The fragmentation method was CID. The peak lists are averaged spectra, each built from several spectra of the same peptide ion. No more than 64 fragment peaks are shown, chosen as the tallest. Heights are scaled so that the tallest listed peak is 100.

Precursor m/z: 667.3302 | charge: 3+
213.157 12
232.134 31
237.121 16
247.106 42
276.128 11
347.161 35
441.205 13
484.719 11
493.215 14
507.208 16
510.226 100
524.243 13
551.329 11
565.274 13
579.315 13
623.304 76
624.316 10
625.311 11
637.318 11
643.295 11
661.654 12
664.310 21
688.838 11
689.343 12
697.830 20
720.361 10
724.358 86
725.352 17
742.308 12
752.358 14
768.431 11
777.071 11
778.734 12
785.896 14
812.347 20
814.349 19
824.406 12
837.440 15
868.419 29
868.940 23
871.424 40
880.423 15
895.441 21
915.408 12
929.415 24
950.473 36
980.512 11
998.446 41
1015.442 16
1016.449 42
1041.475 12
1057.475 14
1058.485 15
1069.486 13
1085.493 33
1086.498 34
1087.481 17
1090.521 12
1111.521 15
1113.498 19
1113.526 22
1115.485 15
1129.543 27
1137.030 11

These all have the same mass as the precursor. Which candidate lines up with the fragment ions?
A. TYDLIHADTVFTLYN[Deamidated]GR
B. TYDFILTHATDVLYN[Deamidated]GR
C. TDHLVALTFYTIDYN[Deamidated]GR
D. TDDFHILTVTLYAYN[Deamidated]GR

TYDLIHADTVFTLYN[Deamidated]GR, candidate A. b and y ions matched: 13 for A, 8 for B, 4 for C and 3 for D.

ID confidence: very high, 99%
Matched peaks: {"y2": 232.134, "a2": 237.121, "b2-H2O": 247.106, "y3": 347.161, "b4": 493.215, "y4": 510.226, "b10²⁺": 565.274, "y5": 623.304, "y5 iso1": 624.316, "prec-NH3³⁺": 661.654, "y12-H2O²⁺": 688.838, "b12²⁺": 689.343, "y12²⁺": 697.830, "y6": 724.358, "b6-H2O": 725.352, "y15²⁺": 868.419, "y7": 871.424, "b8": 929.415, "b10-H2O": 1111.521, "b10": 1129.543}